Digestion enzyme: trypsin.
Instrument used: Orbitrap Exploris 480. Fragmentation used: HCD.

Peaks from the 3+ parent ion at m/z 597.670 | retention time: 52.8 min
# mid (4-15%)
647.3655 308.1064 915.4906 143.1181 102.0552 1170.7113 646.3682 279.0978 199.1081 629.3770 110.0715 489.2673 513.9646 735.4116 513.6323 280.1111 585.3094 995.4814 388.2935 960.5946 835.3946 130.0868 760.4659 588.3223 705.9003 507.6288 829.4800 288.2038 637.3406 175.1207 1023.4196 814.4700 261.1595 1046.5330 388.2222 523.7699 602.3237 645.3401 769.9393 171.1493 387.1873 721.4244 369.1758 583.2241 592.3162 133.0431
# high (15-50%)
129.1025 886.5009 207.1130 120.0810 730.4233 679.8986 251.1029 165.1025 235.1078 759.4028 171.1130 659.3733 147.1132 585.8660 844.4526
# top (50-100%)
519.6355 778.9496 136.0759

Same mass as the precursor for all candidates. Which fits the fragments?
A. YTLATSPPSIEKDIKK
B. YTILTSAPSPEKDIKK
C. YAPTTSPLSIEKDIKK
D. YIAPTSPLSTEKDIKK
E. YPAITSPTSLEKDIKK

Answer C: YAPTTSPLSIEKDIKK. Matched b and y fragment ions: 4 for A, 4 for B, 11 for C, 4 for D and 5 for E.

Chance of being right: 0.99
Fragment assignments: 102.0552: imm. E, 129.1025: y1-18, 130.0868: y1-17, 136.0759: imm. Y, 147.1132: y1, 207.1130: a2, 235.1078: b2, 387.1873: internal-PTTS, 388.2935: y3, 519.6355: y14^3+, 585.8660: y10^2+, 629.3770: y11^2+, 679.8986: y12^2+, 721.4244: y13-18^2+, 730.4233: y13^2+, 760.4659: y6, 769.9393: y14-18^2+, 778.9496: y14^2+, 814.4700: y15^2+, 1170.7113: y10